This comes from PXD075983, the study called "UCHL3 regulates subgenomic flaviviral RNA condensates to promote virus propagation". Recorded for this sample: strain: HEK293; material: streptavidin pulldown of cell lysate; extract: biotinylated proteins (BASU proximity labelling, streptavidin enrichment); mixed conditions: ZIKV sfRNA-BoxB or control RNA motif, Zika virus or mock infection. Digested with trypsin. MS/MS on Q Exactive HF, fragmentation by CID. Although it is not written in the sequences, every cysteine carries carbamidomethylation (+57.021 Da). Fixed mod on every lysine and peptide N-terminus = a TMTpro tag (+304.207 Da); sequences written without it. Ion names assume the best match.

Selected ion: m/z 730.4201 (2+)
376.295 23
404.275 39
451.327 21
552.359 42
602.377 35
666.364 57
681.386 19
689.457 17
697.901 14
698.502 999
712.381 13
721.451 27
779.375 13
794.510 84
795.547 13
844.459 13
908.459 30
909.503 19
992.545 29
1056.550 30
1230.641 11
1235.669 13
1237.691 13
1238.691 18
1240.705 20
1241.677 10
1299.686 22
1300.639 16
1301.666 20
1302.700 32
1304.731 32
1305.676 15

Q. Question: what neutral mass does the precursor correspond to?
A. Subtract 1.00728 from the m/z and multiply the result by 2: 1458.826 Da.

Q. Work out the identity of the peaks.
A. y(1) at 451.327 | y(2) at 552.359 | y(3) at 681.386 | y(4) at 794.510 | y(5) at 909.503 | y(6) at 1056.550 | b(1) at 404.275 | b(3) at 666.364 | b(5) at 908.459 | y(6)-CH4SO at 992.545 | b(5)-CH4SO at 844.459 | a(1) at 376.295

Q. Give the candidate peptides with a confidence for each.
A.
* VM[+15.9949]DLETK | 99%

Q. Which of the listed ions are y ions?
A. y1, y2, y3, y4, y5 and y6.

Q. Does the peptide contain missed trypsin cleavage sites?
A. It has none.